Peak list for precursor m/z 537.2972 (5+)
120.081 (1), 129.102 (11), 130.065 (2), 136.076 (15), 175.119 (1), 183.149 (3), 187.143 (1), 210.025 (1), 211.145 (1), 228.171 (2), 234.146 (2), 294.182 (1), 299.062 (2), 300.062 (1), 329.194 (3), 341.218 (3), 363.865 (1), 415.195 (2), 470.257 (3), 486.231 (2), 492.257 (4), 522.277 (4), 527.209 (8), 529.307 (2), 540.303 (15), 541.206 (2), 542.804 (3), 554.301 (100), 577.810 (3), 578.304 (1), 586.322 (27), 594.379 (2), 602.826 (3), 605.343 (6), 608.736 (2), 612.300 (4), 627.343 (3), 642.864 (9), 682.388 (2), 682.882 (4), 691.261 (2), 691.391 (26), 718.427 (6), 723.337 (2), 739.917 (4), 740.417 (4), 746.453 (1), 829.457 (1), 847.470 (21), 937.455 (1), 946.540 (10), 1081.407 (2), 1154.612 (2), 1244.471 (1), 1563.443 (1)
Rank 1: REEAPSLRPAPPPISGGGYRPRPPK (strong, 90%)
Mods: none
Chemical formula: C119H192N38O33
Precursor mass error: -0.7 ppm
Share of listed intensity explained: 65%
Protein: Fibrinogen beta chain (FGB, A0A6J2DE39)
Residues: 46-70
Matched peaks:
mz,ion
341.218,y3
594.379,y5
542.804,y10++
586.322,y11++
642.864,y12++
691.391,y13++
739.917,y14++
415.195,b3
486.231,b4
470.257,b8++
554.301,b10++
602.826,b11++
129.102,y1-H2O
1154.612,y11-NH3
577.810,y11-NH3++
682.388,y13-H2O++
682.882,y13-NH3++
183.149,internal PI-CO
211.145,internal PI
136.076,immonium Y
740.417,y14++ 13C
Likely interfering peptide: KVEILYPGR (2+, m/z 537.82): y1 175.119, b2 228.171, y3 329.194, y4 492.257, y5 605.343, y6 718.427, y7 847.470, y8 946.540

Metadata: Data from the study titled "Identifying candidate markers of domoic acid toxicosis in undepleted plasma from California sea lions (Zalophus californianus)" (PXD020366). The specimen is from Zalophus californianus. Sample details: material: plasma, undepleted. The protease used was trypsin. The experiment used Orbitrap Fusion Lumos as its mass spectrometer.